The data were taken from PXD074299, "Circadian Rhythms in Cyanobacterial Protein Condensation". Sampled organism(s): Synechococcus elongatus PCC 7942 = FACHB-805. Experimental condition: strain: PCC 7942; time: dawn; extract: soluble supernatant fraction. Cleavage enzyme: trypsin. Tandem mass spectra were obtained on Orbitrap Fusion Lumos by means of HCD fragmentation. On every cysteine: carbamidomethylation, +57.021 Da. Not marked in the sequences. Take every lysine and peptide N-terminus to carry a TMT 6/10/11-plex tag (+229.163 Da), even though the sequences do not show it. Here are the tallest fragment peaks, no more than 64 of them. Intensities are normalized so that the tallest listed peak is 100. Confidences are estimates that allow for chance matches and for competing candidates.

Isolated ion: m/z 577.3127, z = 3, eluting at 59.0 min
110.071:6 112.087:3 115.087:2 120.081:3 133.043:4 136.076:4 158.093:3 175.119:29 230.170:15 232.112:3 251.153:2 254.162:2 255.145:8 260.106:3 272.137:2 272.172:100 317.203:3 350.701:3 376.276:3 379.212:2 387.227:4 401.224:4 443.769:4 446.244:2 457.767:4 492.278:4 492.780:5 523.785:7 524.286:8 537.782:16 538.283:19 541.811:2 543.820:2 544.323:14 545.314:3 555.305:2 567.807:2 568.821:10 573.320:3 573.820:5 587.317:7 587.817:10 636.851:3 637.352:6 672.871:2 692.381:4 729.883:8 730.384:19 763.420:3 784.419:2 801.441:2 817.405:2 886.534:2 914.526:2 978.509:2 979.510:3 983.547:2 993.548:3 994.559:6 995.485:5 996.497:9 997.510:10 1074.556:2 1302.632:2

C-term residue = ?
Arginine [R].

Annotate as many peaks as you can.
  112.09 imm R-NH3
  133.04 imm C(cam)
  158.09 y(1)-NH3
  175.12 y(1)
  230.17 tag ion
  232.11 int. CV-CO
  251.15 b(2)²⁺
  254.16 y(2)-H2O
  255.15 y(2)-NH3
  260.11 int. CV
  272.17 y(2)
  350.70 b(4)²⁺
  401.22 b(5)²⁺
  457.77 b(6)²⁺
  537.78 b(7)²⁺
  538.28 b(7)²⁺ 13C
  555.31 b(3)-NH3
  587.32 b(8)²⁺
  587.82 b(8)²⁺ 13C
  636.85 b(9)²⁺
  729.88 b(11)²⁺
  784.42 b(5)-NH3
  801.44 b(5)
  886.53 a(6)
  914.53 b(6)
  1074.56 b(7)

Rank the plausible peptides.
RDAQTICVVADPR, 99%